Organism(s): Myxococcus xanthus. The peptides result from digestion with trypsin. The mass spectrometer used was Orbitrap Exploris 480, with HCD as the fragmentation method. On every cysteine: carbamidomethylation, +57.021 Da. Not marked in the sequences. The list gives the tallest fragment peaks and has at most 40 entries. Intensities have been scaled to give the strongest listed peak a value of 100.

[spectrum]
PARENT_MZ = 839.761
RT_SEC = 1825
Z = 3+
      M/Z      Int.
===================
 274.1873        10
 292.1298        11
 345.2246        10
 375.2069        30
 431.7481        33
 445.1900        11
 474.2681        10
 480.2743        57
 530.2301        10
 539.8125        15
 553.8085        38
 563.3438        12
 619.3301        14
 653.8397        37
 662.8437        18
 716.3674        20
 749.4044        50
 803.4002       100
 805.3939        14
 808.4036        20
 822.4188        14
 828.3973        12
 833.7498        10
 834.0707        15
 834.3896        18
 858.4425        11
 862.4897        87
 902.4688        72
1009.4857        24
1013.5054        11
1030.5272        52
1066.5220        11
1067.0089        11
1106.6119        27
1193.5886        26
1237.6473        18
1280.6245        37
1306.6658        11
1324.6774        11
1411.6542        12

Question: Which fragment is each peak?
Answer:
y2: 274.1873
y3: 345.2246
y4: 474.2681
y6: 716.3674
y7: 803.4002
y8: 902.4688
y9: 1030.5272
y10: 1193.5886
y11: 1280.6245
y12: 1411.6542
y14(2+): 828.3973
b5: 563.3438
b7: 749.4044
b7(2+): 375.2069
b8: 862.4897
b8(2+): 431.7481
b9(2+): 480.2743
b10: 1106.6119
b10(2+): 553.8085
b11: 1237.6473
b11(2+): 619.3301
b12: 1324.6774
b12(2+): 662.8437
b14(2+): 808.4036
y9-NH3: 1013.5054
b12-H2O: 1306.6658
b12-H2O(2+): 653.8397
precursor-H2O(3+): 833.7498
int. YQ: 292.1298

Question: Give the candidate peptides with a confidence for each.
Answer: RAHVVADLPFMSYQVSNQEAVR
Probability correct: 99%